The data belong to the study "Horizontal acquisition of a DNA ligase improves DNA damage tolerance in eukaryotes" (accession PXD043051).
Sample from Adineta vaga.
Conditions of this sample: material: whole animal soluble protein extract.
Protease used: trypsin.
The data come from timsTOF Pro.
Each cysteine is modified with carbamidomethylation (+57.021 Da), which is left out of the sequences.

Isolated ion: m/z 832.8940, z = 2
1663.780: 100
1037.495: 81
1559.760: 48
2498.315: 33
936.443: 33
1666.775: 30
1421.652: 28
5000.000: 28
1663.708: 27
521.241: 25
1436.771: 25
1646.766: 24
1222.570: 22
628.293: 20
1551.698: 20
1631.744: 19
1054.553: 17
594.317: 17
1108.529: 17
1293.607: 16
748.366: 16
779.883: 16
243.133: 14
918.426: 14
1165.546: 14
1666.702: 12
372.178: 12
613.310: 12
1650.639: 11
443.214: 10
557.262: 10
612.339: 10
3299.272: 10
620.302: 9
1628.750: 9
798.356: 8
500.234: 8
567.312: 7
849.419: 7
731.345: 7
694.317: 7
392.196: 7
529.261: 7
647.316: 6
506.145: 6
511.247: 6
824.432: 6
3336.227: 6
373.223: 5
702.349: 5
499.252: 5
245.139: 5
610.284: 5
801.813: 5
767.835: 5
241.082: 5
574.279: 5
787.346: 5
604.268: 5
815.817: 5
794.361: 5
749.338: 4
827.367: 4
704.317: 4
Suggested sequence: LEEAGGATSTQVEMNK [99%]
Precursor mass error: +0.7 ppm
Explained intensity: 41%
Cleavages seen: 13 of 15
Measured neutral mass: 1663.773 Da
Identified fragments:
- b2, 243.133
- b3, 372.178
- y3, 392.196
- b4, 443.214
- b5, 500.234
- y4, 521.241
- a6, 529.261
- b6, 557.262
- y11-H2O(2+), 574.279
- b7-H2O, 610.284
- y5, 620.302
- b7, 628.293
- y13(2+), 647.316
- y6-NH3, 731.345
- y6, 748.366
- y15-NH3(2+), 767.835
- b9-H2O, 798.356
- y7, 849.419
- y8-H2O, 918.426
- y8, 936.443
- y9, 1037.495
- y10, 1108.529
- y11, 1165.546
- y12, 1222.570
- y13, 1293.607
- y15, 1551.698